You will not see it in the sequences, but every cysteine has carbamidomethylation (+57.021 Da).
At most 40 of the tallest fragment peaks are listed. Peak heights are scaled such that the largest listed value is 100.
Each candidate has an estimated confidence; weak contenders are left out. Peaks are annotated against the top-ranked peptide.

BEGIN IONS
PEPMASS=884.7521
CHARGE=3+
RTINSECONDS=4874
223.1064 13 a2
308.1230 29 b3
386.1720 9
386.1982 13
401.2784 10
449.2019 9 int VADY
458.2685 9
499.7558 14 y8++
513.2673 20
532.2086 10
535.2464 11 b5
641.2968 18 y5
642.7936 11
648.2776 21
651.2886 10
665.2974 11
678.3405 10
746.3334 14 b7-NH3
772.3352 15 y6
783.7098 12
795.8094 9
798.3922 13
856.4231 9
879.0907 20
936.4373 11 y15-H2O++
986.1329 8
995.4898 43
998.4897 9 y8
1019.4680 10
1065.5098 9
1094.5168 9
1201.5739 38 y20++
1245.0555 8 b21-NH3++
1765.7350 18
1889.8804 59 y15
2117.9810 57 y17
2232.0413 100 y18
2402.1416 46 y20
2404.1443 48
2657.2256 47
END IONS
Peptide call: SYGLNEVADYWEQVIIMNDHQK
Match probability: 0.90
Modified residues: none
Elemental formula: C118H174N30O38S
Theoretical neutral mass: 2651.2326 Da
Error: +0.7 ppm
Intensity explained: 54%
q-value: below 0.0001
Protein match: UDP-glucose 6-dehydrogenase (SAMN05444388_103348, A0A1M5L612)
Stretches of unproven order: S1-Y2, E6-V7, A8-V14, N18-K22

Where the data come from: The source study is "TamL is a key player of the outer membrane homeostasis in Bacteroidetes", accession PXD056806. Source organism: Flavobacterium johnsoniae. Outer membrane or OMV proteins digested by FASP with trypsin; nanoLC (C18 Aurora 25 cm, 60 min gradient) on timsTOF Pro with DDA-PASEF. Sample conditions: medium: CYE medium. The peptides result from digestion with trypsin. Run on timsTOF Pro.